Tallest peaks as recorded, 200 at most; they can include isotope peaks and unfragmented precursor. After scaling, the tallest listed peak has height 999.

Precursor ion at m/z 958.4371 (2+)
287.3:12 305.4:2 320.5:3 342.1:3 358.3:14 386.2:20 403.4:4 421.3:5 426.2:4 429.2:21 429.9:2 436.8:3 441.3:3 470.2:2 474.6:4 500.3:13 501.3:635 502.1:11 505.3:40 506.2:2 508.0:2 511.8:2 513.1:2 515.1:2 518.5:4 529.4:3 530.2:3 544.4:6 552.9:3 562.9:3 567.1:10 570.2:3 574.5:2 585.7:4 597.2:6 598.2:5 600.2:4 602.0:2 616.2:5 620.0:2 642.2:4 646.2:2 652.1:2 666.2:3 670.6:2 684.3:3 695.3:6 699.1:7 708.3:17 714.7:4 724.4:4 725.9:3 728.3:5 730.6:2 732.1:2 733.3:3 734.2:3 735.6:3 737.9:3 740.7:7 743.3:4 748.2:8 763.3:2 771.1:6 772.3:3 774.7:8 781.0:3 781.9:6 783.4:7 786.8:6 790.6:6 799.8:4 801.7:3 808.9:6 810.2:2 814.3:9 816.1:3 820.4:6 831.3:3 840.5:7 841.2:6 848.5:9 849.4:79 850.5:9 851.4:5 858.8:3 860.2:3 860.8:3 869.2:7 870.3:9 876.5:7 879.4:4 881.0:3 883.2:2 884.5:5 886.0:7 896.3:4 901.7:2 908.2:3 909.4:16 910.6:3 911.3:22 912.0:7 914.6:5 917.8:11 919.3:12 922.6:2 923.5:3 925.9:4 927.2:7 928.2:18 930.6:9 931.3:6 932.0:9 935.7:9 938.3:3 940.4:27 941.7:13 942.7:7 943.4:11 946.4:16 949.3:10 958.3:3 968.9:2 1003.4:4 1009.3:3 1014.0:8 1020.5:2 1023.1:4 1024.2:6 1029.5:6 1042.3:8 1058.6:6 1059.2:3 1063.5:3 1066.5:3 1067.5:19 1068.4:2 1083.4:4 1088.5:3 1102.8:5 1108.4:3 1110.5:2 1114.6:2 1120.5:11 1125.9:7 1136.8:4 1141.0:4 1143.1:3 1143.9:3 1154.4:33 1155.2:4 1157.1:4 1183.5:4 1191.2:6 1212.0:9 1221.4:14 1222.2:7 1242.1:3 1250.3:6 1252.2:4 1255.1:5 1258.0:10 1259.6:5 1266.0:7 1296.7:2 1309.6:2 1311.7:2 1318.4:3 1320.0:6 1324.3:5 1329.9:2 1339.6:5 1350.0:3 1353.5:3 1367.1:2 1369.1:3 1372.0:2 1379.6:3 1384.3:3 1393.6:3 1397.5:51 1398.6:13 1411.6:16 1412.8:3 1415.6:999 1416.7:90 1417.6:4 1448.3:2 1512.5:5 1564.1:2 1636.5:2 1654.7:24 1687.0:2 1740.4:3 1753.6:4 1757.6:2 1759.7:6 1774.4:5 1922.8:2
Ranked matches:
#1 [+229.1629]-GVDPPPC[+57.0215]DAGTDQDSR (prob. 90%)
Mods: a TMT 6/10/11-plex tag on the N-terminus and carbamidomethylation on C7; Calculated mass: 1914.8581 Da; Error: +0.8 ppm; Explained intensity: 65%; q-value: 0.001; Observed mass: 1914.860 Da; Order not shown by the fragments: G1-D3, P4-D8, A9-D12, Q13-D14, S15-R16
Matched peaks: y4 (505.3) | y8 (849.4) | y13 (1415.6) | b3 (501.3) | b14 (1654.7) | y13-18 (1397.5) | b3 isotope (502.1) | y4 isotope (506.2) | y8 isotope (850.5) | y13-18 isotope (1398.6) | y13 isotope (1416.7)

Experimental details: Origin (species): Homo sapiens. The sample: run type: fraction series; strain: Jurkat; material: cells; health: T-cell acute lymphoblastic leukemia cell line; time: 4 hours; tmt channels: vehicle (DMSO) x3, ALV1 1 µM, ALV2 1 µM; fraction: 7. Proteolysis was carried out with trypsin. Which instrument and fragmentation? Orbitrap Fusion Lumos and CID. Fragment tolerance: 0.5 m/z.